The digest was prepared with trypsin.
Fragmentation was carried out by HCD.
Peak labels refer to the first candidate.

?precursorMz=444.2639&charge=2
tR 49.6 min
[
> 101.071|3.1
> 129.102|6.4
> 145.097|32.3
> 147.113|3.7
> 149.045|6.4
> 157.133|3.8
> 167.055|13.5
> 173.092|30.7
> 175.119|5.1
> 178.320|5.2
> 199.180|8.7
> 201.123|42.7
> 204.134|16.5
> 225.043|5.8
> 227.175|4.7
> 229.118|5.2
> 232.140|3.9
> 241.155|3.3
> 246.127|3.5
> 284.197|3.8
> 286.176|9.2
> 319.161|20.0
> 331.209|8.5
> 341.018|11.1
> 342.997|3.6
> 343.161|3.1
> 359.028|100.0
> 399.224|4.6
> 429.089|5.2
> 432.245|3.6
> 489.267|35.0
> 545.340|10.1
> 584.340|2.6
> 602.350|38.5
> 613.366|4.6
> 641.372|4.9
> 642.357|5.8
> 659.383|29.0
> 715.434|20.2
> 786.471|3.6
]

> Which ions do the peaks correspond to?
147.113 (y1+), 204.134 (y2+), 319.161 (y3+), 432.245 (y4+), 489.267 (y5+), 602.350 (y6+), 715.434 (y7+), 786.471 (y8+), 173.092 (b2+), 286.176 (b3+), 129.102 (y1-H2O+), 584.340 (y6-H2O+), 145.097 (a2+), 199.180 (internal IL-CO), 201.123 (internal ID-CO), 227.175 (internal IL), 229.118 (internal ID), 284.197 (internal ILG), 343.161 (internal GIDG), 399.224 (internal LGID)

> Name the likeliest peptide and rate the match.
TAILGIDGK
Conf.: high, 99%

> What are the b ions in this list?
b2 and b3.

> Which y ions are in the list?
y1, y2, y3, y4, y5, y6, y7 and y8.